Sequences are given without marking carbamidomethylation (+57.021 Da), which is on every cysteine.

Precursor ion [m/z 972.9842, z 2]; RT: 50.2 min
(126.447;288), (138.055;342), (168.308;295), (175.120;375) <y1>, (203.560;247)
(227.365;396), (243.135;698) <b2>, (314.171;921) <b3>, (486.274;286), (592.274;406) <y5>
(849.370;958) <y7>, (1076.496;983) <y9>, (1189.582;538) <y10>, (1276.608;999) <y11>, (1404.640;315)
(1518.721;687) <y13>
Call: LEALNQSINIEQSQSDR (confident)
Elemental formula: C79H133N25O32
Intensity explained: 75%
Backbone bonds with an ion: 9 of 16
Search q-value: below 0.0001
Protein: Myelin regulatory factor (MYRF, Q9Y2G1)
Measured neutral mass: 1943.954 Da
Order taken from the database: L1-E2, N5-Q6, N9-I10, E11-Q12, S13-D16

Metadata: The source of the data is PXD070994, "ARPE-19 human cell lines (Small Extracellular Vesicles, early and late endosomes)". Sampled organism(s): Homo sapiens. Experimental condition: strain: ARPE-19; material: late endosomes; genotype: wild type. Digestion was done with trypsin. For these measurements the instrument was Q Exactive HF.